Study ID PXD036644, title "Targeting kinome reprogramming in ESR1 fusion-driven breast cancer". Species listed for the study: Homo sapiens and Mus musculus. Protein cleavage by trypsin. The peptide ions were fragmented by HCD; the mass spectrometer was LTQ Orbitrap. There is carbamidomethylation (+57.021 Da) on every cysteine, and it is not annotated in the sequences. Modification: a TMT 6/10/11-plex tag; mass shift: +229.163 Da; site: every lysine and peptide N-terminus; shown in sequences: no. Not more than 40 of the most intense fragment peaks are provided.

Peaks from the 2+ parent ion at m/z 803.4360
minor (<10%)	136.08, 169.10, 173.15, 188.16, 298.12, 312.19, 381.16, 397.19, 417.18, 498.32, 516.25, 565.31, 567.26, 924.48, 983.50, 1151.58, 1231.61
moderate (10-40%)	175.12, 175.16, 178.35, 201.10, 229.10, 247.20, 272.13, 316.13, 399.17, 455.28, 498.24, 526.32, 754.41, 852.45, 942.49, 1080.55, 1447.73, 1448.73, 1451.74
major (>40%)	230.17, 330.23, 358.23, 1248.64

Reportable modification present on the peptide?
No modifications to list.

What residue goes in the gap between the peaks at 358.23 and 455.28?
That is a gap of 97.05, so it matches proline (P) (residue mass 97.05).

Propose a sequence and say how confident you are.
{"QPAPMSTVLYNR": "99%"}

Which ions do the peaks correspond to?
175.12 y_1 | 565.31 y_4 | 852.45 y_7 | 983.50 y_8 | 1080.55 y_9 | 1151.58 y_10 | 1248.64 y_11 | 358.23 b_1 | 455.28 b_2 | 526.32 b_3 | 754.41 b_5 | 942.49 b_7 | 272.13 y_2-NH3 | 1231.61 y_11-NH3 | 924.48 b_7-H2O | 330.23 a_1 | 498.32 a_3 | 169.10 PA internal | 201.10 PM-CO internal | 229.10 PM internal | 298.12 PMS-H2O internal | 316.13 PMS internal | 397.19 PAPM internal | 417.18 PMST internal | 516.25 PMSTV internal | 136.08 imm Y | 230.17 cleaved tag